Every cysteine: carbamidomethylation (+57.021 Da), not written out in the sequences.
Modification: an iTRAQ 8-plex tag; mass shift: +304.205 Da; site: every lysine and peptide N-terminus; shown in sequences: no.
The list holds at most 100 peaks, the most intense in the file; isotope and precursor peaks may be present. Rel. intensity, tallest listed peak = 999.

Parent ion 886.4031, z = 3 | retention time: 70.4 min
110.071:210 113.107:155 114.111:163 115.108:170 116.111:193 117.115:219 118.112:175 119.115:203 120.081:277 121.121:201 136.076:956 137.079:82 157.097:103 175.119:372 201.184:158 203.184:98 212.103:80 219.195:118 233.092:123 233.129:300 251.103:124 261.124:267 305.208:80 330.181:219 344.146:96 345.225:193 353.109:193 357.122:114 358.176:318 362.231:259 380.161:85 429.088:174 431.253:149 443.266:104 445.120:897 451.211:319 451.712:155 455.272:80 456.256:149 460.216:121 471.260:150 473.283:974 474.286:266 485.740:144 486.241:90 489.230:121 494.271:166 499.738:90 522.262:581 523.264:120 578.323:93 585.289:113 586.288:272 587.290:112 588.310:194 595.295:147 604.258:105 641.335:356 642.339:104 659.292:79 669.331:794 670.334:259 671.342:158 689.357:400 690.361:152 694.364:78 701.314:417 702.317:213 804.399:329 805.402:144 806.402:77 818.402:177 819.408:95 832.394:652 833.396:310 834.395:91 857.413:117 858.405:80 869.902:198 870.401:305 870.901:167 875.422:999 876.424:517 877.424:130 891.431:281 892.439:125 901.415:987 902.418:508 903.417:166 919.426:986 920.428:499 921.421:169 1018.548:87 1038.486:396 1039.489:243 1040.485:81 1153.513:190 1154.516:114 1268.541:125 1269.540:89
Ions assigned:
  175.119 y_1
  345.225 y_3
  473.283 y_4
  588.310 y_5
  689.357 y_6
  818.402 y_7
  875.422 y_8
  1038.486 y_9
  1153.513 y_10
  1268.541 y_11
  869.902 y_15++
  362.231 b_1
  522.262 b_2
  669.331 b_3
  832.394 b_4
  919.426 b_5
  455.272 y_4-H2O
  456.256 y_4-NH3
  857.413 y_8-H2O
  901.415 b_5-H2O
  494.271 a_2
  641.335 a_3
  804.399 a_4
  891.431 a_5
  233.092 int YS-H2O
  233.129 int PY-CO
  251.103 int YS
  261.124 int PY
  344.146 int LDD
  358.176 int PPY
  471.260 int PPYL
  489.230 int PYLD
  586.288 int PPYLD
  604.258 int PYLDD
  701.314 int PPYLDD
  136.076 imm(Y)
  305.208 cleaved tag
  113.107 reporter ion
  114.111 reporter ion
  115.108 reporter ion
  116.111 reporter ion
  117.115 reporter ion
  118.112 reporter ion
  119.115 reporter ion
  121.121 reporter ion
  137.079 imm(Y) 13C
  474.286 y_4 13C
  523.264 b_2 13C
  587.290 int PPYLD 13C
  642.339 a_3 13C
  670.334 b_3 13C
  671.342 b_3 13C2
  690.361 y_6 13C
  702.317 int PPYLDD 13C
  805.402 a_4 13C
  806.402 a_4 13C2
  819.408 y_7 13C
  833.396 b_4 13C
  834.395 b_4 13C2
  858.405 y_8-H2O 13C
  870.401 y_15++ 13C
  870.901 y_15++ 13C2
  876.424 y_8 13C
  877.424 y_8 13C2
  892.439 a_5 13C
  902.418 b_5-H2O 13C
  903.417 b_5-H2O 13C2
  920.428 b_5 13C
  921.421 b_5 13C2
  1039.489 y_9 13C
  1040.485 y_9 13C2
  1154.516 y_10 13C
  1269.540 y_11 13C
What it could be:
* GCFYSPPYLDDYGETDQGLR, strong
Modified residues: only the fixed ones
Molecular formula: C111[13C]7H169N28[15N]O39S
Precursor error: -6.9 ppm
Bond coverage: 15 of 19
Precursor neutral mass: 2656.187 Da
Order not shown by the fragments: P6-L9, G18-L19

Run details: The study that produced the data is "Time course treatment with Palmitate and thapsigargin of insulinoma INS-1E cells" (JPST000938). The sample comes from Rattus rattus. Experimental condition: material: INS-1E insulinoma cells; strain: INS-1E. Digestion enzyme: trypsin. Instrument: LTQ Orbitrap Velos (fragmentation by HCD).